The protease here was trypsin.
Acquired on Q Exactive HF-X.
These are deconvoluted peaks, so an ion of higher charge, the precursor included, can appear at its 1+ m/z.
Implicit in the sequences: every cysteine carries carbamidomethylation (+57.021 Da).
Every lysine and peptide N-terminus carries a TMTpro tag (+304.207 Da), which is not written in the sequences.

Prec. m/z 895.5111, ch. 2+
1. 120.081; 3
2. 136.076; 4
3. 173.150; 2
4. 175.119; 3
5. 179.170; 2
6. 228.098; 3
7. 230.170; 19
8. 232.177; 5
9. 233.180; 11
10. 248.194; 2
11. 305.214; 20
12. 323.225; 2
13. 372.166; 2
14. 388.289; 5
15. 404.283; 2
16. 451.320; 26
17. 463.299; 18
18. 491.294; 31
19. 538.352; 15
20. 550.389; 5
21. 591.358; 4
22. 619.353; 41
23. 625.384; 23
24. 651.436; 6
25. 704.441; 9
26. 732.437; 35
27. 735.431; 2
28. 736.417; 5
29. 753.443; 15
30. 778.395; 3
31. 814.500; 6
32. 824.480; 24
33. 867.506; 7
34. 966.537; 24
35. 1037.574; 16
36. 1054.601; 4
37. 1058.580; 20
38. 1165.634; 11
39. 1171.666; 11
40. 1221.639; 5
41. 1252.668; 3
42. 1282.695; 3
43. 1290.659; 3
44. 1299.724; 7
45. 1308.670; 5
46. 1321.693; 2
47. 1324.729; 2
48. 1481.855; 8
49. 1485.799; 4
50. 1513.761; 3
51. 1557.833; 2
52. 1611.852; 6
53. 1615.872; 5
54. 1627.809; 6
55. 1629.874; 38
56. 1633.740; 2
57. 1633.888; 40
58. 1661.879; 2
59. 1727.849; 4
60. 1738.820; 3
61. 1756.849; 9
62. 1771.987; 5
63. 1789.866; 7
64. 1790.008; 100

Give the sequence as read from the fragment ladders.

Precursor m/z 895.5111 at 2+ works out to 1789.008 Da neutral mass.

From a start of water plus a proton (19.018), the y ions read from the C-terminal end:
y1 451.320: +432.302 = K(+304.21)
y2 538.352: +87.032 = S
y3 625.384: +87.032 = S
y4 753.443: +128.059 = Q
y5 824.480: +71.037 = A
y7 1058.580: +234.100 = tentatively A + Y, or F + S, or H + P, order unknown
y8 1171.666: +113.086 = L/I
y9 1299.724: +128.058 = Q
Spacing between the final y ion and MH+: 490.29 = W with the terminal +304.21

b-ion ladder, read starting at the N-terminus, from a single proton (1.007):
b1 491.294: +490.287 = W with the terminal +304.21
b2 619.353: +128.059 = Q
b3 732.437: +113.084 = L/I
b5 966.537: +234.100 = tentatively A + Y, or F + S, or H + P, order unknown
b6 1037.574: +71.037 = A
b7 1165.634: +128.060 = Q
b8 1252.668: +87.034 = S
Interval from the last b ion to the full peptide (MH+ less H2O): 519.34 = tentatively K(+304.21) + S, order unknown

From these steps alone: WQL[234.100 Da]AQSSK. Mass does not tell L from I, so L stands for either.

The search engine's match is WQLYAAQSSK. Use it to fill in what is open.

234.100: YA, 234.100 by calculation
Its calculated mass is 1789.002 Da, and the precursor gives 1789.008.

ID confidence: high
Explained peaks: 1790.008 (p); 619.353 (b(2)); 732.437 (b(3)); 491.294 (b(1)); 451.320 (y(1)); 824.480 (y(5)); 966.537 (b(5)); 625.384 (y(3)); 305.214 (tag ion); 1058.580 (y(7)); 463.299 (a(1)); 1037.574 (b(6)); 753.443 (y(4)); 538.352 (y(2)); 1165.634 (b(7)); 1171.666 (y(8)); 704.441 (a(3)); 1299.724 (y(9)); 736.417 (y(4)-NH3); 591.358 (a(2)); 136.076 (imm. Y); 1282.695 (y(9)-NH3); 1252.668 (b(8)); 1321.693 (b(9)-H2O); 735.431 (y(4)-H2O)